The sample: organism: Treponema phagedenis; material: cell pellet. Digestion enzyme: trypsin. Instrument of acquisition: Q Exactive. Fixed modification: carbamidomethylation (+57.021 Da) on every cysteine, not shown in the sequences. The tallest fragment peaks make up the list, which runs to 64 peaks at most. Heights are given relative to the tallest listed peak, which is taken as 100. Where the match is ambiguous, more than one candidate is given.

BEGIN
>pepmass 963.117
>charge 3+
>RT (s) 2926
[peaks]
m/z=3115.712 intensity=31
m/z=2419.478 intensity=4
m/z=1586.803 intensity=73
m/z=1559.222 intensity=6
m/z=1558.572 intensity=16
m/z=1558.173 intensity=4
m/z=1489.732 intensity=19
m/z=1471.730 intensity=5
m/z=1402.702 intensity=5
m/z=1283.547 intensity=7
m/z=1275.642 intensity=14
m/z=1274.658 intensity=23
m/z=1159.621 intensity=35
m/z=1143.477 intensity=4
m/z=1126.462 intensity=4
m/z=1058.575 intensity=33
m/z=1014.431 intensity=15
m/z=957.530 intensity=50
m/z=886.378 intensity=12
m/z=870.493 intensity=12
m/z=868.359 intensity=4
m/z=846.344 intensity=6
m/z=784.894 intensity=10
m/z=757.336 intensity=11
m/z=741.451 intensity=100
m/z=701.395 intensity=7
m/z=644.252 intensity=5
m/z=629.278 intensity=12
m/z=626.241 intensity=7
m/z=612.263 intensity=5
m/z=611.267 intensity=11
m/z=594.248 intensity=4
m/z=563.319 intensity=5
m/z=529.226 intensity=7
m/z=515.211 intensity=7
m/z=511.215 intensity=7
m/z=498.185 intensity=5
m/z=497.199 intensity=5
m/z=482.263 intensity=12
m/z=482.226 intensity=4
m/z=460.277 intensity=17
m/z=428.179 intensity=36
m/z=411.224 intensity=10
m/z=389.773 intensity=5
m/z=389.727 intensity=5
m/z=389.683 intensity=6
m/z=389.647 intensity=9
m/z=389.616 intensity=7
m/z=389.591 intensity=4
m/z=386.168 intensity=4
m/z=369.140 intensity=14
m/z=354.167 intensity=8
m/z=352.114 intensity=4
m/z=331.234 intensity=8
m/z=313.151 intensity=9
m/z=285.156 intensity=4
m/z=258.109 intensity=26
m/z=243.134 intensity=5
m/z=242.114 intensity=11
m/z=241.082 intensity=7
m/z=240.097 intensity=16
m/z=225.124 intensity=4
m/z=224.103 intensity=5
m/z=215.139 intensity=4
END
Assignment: ELEQEQEQESAPSGADTTSEPALEAIK
Reliability: secure
Monoisotopic mass: 2886.3254 Da; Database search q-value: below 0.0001; Neutral mass: 2886.329 Da
Peak annotations:
mz,ion
215.139,a2
224.103,int(PSG-H2O)
225.124,b2-H2O
240.097,int(EQ-H2O)
242.114,int(PSG)
243.134,b2
258.109,int(EQ)
313.151,int(APSG)
331.234,y3
354.167,b3-H2O
386.168,int(QEQ)
411.224,int(EPAL)
428.179,int(PSGAD)
460.277,y4
482.226,b4-H2O
482.263,int(PALEA)
515.211,int(EQEQ)
529.226,int(PSGADT)
611.267,b5-H2O
629.278,b5
741.451,y7
757.336,b6
784.894,y16-H2O 2+
870.493,y8
886.378,b7
957.530,y9
1014.431,b8
1058.575,y10
1126.462,b9-NH3
1143.477,b9
1159.621,y11
1274.658,y12
1283.547,b11-H2O
1402.702,y14
1471.730,y15-H2O
1489.732,y15
1586.803,y16